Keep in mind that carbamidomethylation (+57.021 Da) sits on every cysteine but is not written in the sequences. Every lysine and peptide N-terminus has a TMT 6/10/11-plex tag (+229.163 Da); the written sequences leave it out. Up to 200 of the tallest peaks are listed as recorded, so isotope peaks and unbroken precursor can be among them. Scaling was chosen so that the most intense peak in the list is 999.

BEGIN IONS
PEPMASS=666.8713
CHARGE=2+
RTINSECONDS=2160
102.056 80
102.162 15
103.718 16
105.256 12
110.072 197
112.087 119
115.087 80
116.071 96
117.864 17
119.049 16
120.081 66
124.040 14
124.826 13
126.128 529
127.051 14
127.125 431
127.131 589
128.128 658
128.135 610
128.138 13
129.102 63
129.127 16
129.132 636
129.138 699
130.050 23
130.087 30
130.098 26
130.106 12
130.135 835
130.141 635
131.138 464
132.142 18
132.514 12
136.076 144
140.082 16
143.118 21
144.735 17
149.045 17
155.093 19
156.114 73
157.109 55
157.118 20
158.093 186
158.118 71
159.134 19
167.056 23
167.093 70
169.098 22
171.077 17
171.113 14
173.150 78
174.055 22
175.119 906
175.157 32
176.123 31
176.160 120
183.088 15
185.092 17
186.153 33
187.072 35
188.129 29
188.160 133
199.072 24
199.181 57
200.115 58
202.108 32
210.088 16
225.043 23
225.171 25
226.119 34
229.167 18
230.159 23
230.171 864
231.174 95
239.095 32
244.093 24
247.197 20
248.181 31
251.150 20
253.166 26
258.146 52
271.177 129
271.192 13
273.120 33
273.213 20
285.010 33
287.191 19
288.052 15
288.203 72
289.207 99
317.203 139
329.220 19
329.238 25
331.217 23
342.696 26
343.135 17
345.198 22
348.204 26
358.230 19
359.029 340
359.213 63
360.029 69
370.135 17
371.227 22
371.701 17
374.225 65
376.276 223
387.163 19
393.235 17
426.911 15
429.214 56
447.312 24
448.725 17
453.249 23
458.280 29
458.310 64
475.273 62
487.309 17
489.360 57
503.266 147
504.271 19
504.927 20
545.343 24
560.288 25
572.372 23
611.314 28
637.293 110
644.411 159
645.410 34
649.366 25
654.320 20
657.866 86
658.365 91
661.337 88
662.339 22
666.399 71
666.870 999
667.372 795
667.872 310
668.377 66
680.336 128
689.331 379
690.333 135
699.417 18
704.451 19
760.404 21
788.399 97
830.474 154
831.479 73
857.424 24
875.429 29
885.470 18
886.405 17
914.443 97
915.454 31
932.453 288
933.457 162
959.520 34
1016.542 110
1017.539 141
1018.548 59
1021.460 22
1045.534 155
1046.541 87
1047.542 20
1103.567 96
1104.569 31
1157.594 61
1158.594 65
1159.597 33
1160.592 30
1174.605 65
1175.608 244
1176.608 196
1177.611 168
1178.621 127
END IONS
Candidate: SGEGEVSGLLR (confidence 0.99)
Mods: only the fixed ones; Chemical formula: C53[13C]4H98N15[15N]O20; Cleavages seen: 10 of 10; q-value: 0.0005; From protein: Transcription intermediary factor 1-beta (Trim28, Q62318); Species: Mus musculus; Measured neutral mass: 1331.728 Da; Order taken from the database: none
Peak assignments: 666.870 is parent++, 175.119 is y(1)+, 230.171 is cleaved tag, 130.135 is reporter ion, 667.372 is parent++ M+1, 129.138 is reporter ion, 128.128 is reporter ion, 129.132 is reporter ion, 130.141 is reporter ion, 128.135 is reporter ion, 127.131 is reporter ion, 126.128 is reporter ion, 131.138 is reporter ion, 127.125 is reporter ion, 689.331 is b(5)+, 667.872 is parent++ M+2, 932.453 is b(8)+, 158.093 is y(1)-NH3+, 933.457 is b(8)+ M+1, 644.411 is y(6)+, 1045.534 is b(9)+, 830.474 is y(8)+, 503.266 is b(3)+, 1017.539 is a(9)+, 317.203 is b(1)+, 690.333 is b(5)+ M+1, 271.177 is y(2)-NH3+, 112.087 is imm. R-NH3, 1016.542 is y(10)+, 289.207 is a(1)+, 788.399 is b(6)+, 914.443 is b(8)-H2O+, 231.174 is cleaved tag M+1, 658.365 is parent-H2O++ M+1, 661.337 is a(5)+, 1046.541 is b(9)+ M+1, 657.866 is parent-H2O++, 102.056 is imm. E, 831.479 is y(8)+ M+1, 288.203 is y(2)+, 668.377 is parent++ M+3, 374.225 is b(2)+, 458.310 is y(4)+, 475.273 is a(3)+, 1018.548 is a(9)+ M+1, 157.109 is y(1)-H2O+, 258.146 is SGL internal, 187.072 is GE internal, 645.410 is y(6)+ M+1, 959.520 is y(9)+, 915.454 is b(8)-H2O+ M+1, 176.123 is y(1)+ M+1, 875.429 is b(7)+, 560.288 is b(4)+, 244.093 is GEG internal, 545.343 is y(5)+, 857.424 is b(7)-H2O+, 662.339 is a(5)+ M+1, 371.227 is SGLL internal, 760.404 is a(6)+, 143.118 is GL-CO internal, 1047.542 is b(9)+ M+2, 504.271 is b(3)+ M+1, 132.142 is reporter ion M+1, 129.127 is reporter ion, 171.113 is GL internal, 128.138 is reporter ion

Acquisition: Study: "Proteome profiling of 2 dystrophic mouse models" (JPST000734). Biological source: Mus musculus. Experimental condition: strain: C57BL/6 background; material: tibialis anterior muscle; health: mixed: healthy and Duchenne muscular dystrophy models; time: 80 weeks of age; multiplexed genotypes: wild type, mdx, mdx52 (3 mice each); fraction: IEF fraction 45. Enzymatic digestion was performed using trypsin. How were the spectra acquired? On Q Exactive, using HCD.